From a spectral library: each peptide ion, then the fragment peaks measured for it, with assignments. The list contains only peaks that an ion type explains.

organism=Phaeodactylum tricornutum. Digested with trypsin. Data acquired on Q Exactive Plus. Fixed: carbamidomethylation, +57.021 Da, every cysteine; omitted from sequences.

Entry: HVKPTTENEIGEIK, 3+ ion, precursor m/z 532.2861
110.071=100.0% <H immonium>
129.102=93.8% <y1-H2O>
130.086=49.8% <y1-NH3>
147.113=64.2% <y1>
159.075=4.2% <internal GE-CO>
171.112=5.8% <internal IG>
185.092=11.5% <internal TT-H2O>
187.070=14.6% <internal GE>
203.101=6.0% <internal TT>
209.140=32.4% <a2>
226.080=3.5% <internal EN-H2O>
231.097=6.6% <internal TE>
237.134=46.3% <b2>
242.185=3.8% <y2-H2O>
244.092=12.1% <internal EN>
260.196=49.2% <y2>
273.161=6.2% <b5-H2O²⁺>
300.155=19.8% <internal PTT>
357.176=4.1% <internal NEI>
397.212=3.7% <b7²⁺>
445.719=4.5% <b8-NH3²⁺>
446.261=49.8% <y4>
509.750=6.7% <b9-H2O²⁺>
510.241=11.8% <b9-NH3²⁺>
518.753=11.2% <b9²⁺>
526.610=4.0% <prec-NH3³⁺>
559.343=31.2% <y5>
603.801=3.9% <b11²⁺>
670.379=4.7% <y6-H2O>
688.383=14.6% <y6>
802.422=29.6% <y7>
913.463=5.3% <y8-H2O>
931.477=11.1% <y8>
1230.623=6.1% <y11>
Confidence: 0.99

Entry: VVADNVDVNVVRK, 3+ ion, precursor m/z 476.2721
129.102=62.6% <y1-H2O>
130.086=15.2% <y1-NH3>
147.112=21.0% <y1>
171.148=100.0% <a2>
199.143=20.9% <b2>
301.113=26.4% <internal ADN>
303.212=8.9% <y2>
329.145=9.9% <internal DNV>
400.179=7.9% <internal VADN>
402.280=14.7% <y3>
501.347=9.8% <y4>
614.833=10.5% <y11²⁺>
714.459=25.9% <y6>
829.485=58.5% <y7>
928.555=10.8% <y8>
Confidence: 0.99